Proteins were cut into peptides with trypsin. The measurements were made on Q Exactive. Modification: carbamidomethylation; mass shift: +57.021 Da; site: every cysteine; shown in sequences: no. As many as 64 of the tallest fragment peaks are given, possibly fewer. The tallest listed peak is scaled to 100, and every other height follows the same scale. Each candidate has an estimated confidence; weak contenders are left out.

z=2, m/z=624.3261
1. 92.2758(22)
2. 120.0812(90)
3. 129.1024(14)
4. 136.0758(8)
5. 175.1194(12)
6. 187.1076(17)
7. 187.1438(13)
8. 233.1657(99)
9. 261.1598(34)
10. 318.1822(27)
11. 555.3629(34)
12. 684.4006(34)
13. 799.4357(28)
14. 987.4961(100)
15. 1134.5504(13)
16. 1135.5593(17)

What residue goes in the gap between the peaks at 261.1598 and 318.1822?
Observed 57.0224, residue mass 57.0215, matched to glycine (G).

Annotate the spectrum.
y9	987.50
a2	233.17
immonium F	120.08
b2	261.16
y5	555.36
y6	684.40
y7	799.44
b3	318.18
y1	175.12

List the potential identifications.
{"IFGMDEPLGLR": "99%"}

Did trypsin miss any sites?
It has none.

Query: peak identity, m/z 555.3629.
At m/z 555.3629 the ion is y5, which denotes the last 5 residues (PLGLR), charge 1+.

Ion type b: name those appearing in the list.
b2 and b3.